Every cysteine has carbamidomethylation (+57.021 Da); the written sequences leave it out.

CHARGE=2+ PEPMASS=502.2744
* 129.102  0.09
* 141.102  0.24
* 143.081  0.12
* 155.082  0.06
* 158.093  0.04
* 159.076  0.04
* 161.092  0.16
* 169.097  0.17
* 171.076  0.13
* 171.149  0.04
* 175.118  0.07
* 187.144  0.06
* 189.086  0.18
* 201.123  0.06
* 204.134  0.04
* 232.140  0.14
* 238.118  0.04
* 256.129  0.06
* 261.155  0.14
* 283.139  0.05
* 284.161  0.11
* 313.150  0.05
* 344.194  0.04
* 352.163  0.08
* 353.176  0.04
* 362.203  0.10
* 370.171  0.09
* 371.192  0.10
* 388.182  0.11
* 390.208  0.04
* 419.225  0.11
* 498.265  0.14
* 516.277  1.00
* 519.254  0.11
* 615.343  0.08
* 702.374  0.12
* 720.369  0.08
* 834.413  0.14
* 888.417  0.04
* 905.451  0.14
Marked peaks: [(129.10, "y1-H2O"), (155.08, "internal PG"), (159.08, "internal GT"), (161.09, "a2"), (171.08, "b2-H2O"), (189.09, "b2"), (201.12, "internal LS"), (204.13, "y2"), (238.12, "internal PGT-H2O"), (256.13, "internal PGT"), (261.16, "y3"), (284.16, "b3-H2O"), (313.15, "internal PGTG"), (344.19, "y4-H2O"), (362.20, "y4"), (370.17, "internal PGTGG"), (371.19, "b4-H2O"), (419.23, "y5"), (498.27, "y6-H2O"), (516.28, "y6"), (615.34, "y7"), (702.37, "y8")]
Peptide: STLSVPGTGGK
Confidence: 99%
Alternative assignments: -
Modified residues: none
Molecular formula: C42H74N12O16
Mass error: -0.3 ppm
Bonds covered: 8 of 10
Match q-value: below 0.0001
From protein: Translation initiation factor IF-2 (infB, B4F2B9)
Location: 70-80
Taxon: Proteus mirabilis
Observed mass: 1002.534 Da
Residues the ladder does not order: S1-T2, G10-K11

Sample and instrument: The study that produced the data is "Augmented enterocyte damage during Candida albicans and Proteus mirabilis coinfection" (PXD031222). Species in the dataset: Candida albicans and Proteus mirabilis HI4320. Sample conditions: strain: HI4320; medium: KBM cell culture medium; treatment: none (unconditioned medium); time: 5 h. Protease used: trypsin. The mass spectrometer used for acquisition was Q Exactive HF.